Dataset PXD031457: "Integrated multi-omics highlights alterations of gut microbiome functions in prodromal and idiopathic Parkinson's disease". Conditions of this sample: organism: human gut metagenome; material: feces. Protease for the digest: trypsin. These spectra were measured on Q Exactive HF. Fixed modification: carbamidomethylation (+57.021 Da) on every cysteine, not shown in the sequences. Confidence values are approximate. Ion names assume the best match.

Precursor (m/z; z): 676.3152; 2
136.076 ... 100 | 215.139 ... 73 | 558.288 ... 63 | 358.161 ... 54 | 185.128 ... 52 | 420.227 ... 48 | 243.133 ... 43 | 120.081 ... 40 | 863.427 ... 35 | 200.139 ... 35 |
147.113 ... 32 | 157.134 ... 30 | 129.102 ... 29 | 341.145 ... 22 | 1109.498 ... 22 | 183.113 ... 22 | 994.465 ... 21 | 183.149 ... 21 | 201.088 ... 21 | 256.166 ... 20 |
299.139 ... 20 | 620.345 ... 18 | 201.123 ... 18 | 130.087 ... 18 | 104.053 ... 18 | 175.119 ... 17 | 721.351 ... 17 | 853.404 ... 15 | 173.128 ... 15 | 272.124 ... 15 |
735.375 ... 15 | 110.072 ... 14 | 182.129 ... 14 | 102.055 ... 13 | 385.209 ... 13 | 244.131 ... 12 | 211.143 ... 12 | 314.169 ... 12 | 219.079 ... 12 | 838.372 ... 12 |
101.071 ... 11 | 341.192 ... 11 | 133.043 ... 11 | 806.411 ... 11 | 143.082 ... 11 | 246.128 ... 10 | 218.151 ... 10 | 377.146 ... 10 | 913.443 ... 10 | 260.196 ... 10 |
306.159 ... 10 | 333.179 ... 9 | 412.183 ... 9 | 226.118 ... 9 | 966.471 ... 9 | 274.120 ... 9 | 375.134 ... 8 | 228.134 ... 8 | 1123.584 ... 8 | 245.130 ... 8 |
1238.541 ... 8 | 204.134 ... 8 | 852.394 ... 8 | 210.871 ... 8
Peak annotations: 102.06 [imm(E)], 104.05 [imm(M)], 129.10 [y1-H2O], 130.09 [y1-NH3], 133.04 [imm(C(cam))], 147.11 [y1], 215.14 [a2], 243.13 [b2], 260.20 [y2], 358.16 [b3], 375.13 [int(DMGA)], 420.23 [y3], 620.35 [y5], 735.38 [y6], 806.41 [y7], 863.43 [y8], 994.47 [y9], 1109.50 [y10], 1238.54 [y11]
Call: IEDMGADSICIK, probability 99%
PTMs: only the fixed ones
Molecular formula: C55H94N14O21S2
Theoretical neutral mass: 1350.6159 Da
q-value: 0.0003
Order not fixed by the main ion series: S8-I9
Probably co-isolated: IAAEIMYPGADAK [z=2] - 185.13 [b2], 218.15 [y2], 256.17 [b3], 333.18 [y3], 385.21 [b4], 558.29 [y6], 721.35 [y7], 852.39 [y8]